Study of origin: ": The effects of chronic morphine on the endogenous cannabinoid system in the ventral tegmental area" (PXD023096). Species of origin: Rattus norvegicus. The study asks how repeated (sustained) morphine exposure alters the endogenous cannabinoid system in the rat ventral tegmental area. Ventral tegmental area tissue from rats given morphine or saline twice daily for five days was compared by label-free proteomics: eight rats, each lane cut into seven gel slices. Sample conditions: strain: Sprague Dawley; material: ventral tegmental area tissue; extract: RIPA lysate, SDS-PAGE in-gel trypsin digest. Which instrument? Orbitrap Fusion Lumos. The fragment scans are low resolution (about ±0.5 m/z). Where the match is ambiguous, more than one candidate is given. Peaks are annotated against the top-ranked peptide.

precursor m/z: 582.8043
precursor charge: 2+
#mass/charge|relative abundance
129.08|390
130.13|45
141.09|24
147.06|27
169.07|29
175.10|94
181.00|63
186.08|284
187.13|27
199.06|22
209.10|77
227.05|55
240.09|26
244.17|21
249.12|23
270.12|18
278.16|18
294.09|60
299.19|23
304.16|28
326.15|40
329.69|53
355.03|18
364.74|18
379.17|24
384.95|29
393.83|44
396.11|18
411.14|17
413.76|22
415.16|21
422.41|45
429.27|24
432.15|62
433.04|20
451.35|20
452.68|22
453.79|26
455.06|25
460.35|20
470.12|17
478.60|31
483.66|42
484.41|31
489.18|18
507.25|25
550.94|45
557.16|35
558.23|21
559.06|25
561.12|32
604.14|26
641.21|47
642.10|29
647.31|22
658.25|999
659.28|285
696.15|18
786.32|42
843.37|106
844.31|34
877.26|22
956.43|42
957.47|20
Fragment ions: 175.10 (y1), 181.00 (a2), 209.10 (b2), 294.09 (a3), 379.17 (b4), 415.16 (y3-NH3), 432.15 (y3), 433.04 (y3 iso1), 489.18 (b5-H2O), 507.25 (b5), 561.12 (y4), 641.21 (y5-NH3), 658.25 (y5), 659.28 (y5 iso1), 786.32 (y6), 843.37 (y7), 956.43 (y8), 957.47 (y8 iso1)
Proposed peptide: (-nh3)-QPLGKPEQER (0.99)
Modified residues: ammonia loss on the N-terminus | Explained intensity: 52% | Bonds covered: 7 of 9 | Protein match: Protein bassoon (Bsn, O88778) | Residues: 253-262 | Taxon: Rattus norvegicus | Precursor neutral mass: 1163.594 Da | Order taken from the database: Q1-P2, Q8-E9